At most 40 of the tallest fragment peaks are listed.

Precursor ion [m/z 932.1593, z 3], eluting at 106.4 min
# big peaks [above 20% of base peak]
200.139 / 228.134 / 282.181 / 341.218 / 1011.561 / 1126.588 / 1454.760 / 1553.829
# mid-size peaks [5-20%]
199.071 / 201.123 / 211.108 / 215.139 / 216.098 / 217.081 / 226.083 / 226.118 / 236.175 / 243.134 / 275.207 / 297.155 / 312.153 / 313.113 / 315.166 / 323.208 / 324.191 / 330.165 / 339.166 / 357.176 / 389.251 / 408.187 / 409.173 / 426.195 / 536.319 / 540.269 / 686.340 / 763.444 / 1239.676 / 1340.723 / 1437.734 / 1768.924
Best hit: NLLSEIENLSQVNTIDTFNLFNKK
Chance of being right: 99%
Elemental formula: C124H200N32O41 | Theoretical neutral mass: 2793.4549 Da | Precursor error: +0.4 ppm | Backbone bonds with an ion: 12 of 23 | Residues whose order the peaks leave open: N1-L2, S4-L9, S10-Q11, V12-N13, T17-F18, N19-L20
Fragment assignments: 199.071 SE-H2O internal | 200.139 a2 | 201.123 LS internal | 211.108 b2-NH3 | 215.139 TI internal | 216.098 SQ internal | 217.081 SE internal | 228.134 b2 | 243.134 EI internal | 275.207 y2 | 297.155 NLS-H2O internal | 312.153 LSE-H2O internal | 315.166 NLS internal | 323.208 b3-H2O | 324.191 b3-NH3 | 330.165 LSE internal | 339.166 IEN-H2O internal | 341.218 b3 | 357.176 IEN internal | 389.251 y3 | 536.319 y4 | 540.269 b5-NH3 | 763.444 y6 | 1011.561 y8 | 1126.588 y9 | 1239.676 y10 | 1437.734 b13-NH3 | 1454.760 b13 | 1553.829 y13 | 1768.924 y15

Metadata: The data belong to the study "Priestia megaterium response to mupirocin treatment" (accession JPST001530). The sample analysed here came from Priestia megaterium NBRC 15308 = ATCC 14581. Digestion protease: trypsin. Recorded on Q Exactive.